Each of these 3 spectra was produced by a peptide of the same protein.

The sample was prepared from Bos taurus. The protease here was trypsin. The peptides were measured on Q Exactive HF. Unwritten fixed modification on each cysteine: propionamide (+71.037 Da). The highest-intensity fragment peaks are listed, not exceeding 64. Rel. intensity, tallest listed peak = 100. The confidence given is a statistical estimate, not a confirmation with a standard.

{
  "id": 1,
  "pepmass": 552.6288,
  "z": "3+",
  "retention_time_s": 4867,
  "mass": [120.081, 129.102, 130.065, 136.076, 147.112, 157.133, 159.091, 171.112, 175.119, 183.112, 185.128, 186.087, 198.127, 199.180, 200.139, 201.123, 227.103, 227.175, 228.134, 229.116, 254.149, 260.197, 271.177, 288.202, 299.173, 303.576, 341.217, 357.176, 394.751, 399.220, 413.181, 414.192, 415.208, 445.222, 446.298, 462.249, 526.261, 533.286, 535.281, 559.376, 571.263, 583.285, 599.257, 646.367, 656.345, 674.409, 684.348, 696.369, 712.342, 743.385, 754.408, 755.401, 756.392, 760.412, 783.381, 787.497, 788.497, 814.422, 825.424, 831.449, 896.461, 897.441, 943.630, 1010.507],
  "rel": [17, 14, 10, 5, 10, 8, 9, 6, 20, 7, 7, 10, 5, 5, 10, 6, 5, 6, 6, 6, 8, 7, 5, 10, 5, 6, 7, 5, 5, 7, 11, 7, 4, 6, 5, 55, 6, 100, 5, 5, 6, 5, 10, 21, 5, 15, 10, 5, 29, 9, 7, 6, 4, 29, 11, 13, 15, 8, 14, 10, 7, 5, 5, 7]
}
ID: IPEWWLANIACLR
Assignment confidence: very strong, 99%
Marked peaks:
157.133  internal-LA-28
159.091  Imm-W
175.119  y1
185.128  internal-LA
186.087  internal-AN
200.139  internal-NI-28
227.103  internal-PE
228.134  internal-NI
271.177  y2-17
288.202  y2
299.173  internal-LAN
413.181  internal-PEW
445.222  y3-17
462.249  y3
526.261  b4
533.286  y4
599.257  internal-PEWW
646.367  y5
684.348  a5
712.342  b5
743.385  y6-17
760.412  y6
783.381  internal-PEWWLA
814.422  y7-17
825.424  b6
831.449  y7
896.461  b7
1010.507  b8
Likely interfering peptide: IGVAIGDQILDLSVIK [z=3] - y1 147.112, b2 171.112, y2 260.197, b4 341.217, y4 446.298, y5 559.376, y6 674.409, b8 754.408

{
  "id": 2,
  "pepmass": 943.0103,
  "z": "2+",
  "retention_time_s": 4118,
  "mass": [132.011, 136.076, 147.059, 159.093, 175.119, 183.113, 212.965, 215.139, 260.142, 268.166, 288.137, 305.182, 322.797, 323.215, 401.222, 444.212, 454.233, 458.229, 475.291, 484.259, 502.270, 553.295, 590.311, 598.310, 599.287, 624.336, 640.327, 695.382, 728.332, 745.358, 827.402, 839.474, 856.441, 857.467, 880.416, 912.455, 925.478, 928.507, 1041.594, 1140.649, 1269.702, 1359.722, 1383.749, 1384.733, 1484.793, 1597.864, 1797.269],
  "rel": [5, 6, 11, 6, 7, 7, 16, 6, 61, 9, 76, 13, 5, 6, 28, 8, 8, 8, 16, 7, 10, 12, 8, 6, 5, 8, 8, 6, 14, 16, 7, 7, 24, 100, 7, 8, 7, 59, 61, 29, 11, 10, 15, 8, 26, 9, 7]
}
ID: CIITNEVLAPAVDAVASK
Assignment confidence: very strong, 99%
Marked peaks:
147.059  a1
215.139  internal-IT
260.142  a2
268.166  internal-PAV
288.137  b2
305.182  y3
401.222  b3
475.291  y5
484.259  b4-18
502.270  b4
553.295  internal-PAVDAV
590.311  y6
598.310  b5-18
599.287  b5-17
728.332  b6-17
745.358  b6
827.402  b7-17
839.474  y9-18
857.467  y9
928.507  y10
1041.594  y11
1140.649  y12
1269.702  y13
1383.749  y14
1484.793  y15
1597.864  y16

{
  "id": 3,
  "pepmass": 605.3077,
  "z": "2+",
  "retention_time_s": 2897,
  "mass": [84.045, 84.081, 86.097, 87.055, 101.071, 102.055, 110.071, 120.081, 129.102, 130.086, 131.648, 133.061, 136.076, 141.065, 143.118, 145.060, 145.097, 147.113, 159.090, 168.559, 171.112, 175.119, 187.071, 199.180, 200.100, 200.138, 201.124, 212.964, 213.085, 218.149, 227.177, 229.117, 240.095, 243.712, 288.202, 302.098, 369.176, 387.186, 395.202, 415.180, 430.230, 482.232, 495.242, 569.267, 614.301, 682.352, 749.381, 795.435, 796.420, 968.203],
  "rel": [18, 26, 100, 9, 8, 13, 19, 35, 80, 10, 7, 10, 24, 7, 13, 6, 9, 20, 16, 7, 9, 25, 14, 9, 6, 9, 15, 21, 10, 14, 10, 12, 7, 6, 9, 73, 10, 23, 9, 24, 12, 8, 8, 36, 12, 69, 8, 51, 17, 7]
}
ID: ADDIILSSGYR
Assignment confidence: very strong, 99%
Marked peaks:
86.097  Imm-L/I
136.076  Imm-Y
145.060  internal-SG
175.119  y1
187.071  b2
199.180  internal-II-28
201.124  internal-LS
227.177  internal-II
229.117  internal-DI
302.098  b3
387.186  a4
395.202  y3
415.180  b4
482.232  y4
569.267  y5
682.352  y6
795.435  y7

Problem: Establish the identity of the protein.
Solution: medium-chain acyl-CoA ligase (ACSM3, F1MES1).

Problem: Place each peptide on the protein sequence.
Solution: IPEWWLANIACLR (130-142), CIITNEVLAPAVDAVASK (170-187), ADDIILSSGYR (477-487).

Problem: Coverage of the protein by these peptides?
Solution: 42 of its 586 residues (7%).